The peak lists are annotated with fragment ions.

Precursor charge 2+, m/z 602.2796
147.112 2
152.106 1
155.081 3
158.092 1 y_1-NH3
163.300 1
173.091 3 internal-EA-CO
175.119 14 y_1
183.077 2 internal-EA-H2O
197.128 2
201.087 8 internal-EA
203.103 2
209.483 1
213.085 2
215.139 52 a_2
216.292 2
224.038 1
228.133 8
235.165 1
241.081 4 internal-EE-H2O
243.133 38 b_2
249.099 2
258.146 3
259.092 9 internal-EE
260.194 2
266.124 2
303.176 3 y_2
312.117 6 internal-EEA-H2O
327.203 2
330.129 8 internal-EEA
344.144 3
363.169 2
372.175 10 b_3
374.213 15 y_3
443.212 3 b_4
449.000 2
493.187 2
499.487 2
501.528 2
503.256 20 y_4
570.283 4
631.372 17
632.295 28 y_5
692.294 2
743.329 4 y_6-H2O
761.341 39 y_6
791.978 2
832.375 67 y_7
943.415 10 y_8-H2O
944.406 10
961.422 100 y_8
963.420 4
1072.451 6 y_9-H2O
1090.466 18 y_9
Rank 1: LEEAEEEAQR
How sure: very strong, 99%
Elemental formula: C48H78N14O22
Calculated mass: 1202.5415 Da
Precursor mass error: +2.6 ppm
Explained intensity: 84%
From protein: Myosin-9 (MYH9, P35579)
Position in protein: 1879-1888
Order taken from the database: none

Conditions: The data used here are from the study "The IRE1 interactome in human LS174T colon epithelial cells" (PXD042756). Sample source (organism): Homo sapiens. Recorded for this sample: strain: LS174T; material: colon epithelial cell line. Peptides were produced with trypsin as the protease. Instrument: Q Exactive. Peaks come from MaxQuant's processed lists, in which most multiply charged fragments are given as 1+.